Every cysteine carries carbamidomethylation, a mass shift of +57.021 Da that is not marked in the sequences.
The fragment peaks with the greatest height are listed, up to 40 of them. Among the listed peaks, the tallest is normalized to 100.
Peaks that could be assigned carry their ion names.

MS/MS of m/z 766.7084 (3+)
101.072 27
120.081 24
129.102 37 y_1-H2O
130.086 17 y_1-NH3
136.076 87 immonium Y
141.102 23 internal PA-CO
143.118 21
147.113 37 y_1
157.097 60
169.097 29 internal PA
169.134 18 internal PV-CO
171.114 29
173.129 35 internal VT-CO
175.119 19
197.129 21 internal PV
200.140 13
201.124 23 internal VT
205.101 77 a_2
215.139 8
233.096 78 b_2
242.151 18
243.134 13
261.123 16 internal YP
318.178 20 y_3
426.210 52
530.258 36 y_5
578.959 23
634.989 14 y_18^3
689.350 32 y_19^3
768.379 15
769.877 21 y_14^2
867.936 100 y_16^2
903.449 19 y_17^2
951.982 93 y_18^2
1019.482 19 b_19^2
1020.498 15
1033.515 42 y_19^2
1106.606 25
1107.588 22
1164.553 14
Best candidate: TMYPAPVTSSVYLSRDPDGNK
Chance of being right: 99%
Modifications: none | Elemental formula: C100H156N26O34S | Mass error: +1.6 ppm | Matched intensity: 69% | Cleavages seen: 9 of 20

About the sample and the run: Organism of origin: Homo sapiens. Recorded for this sample: material: cell line; strain: OVISE. Protein cleavage by trypsin. Fragmented using HCD.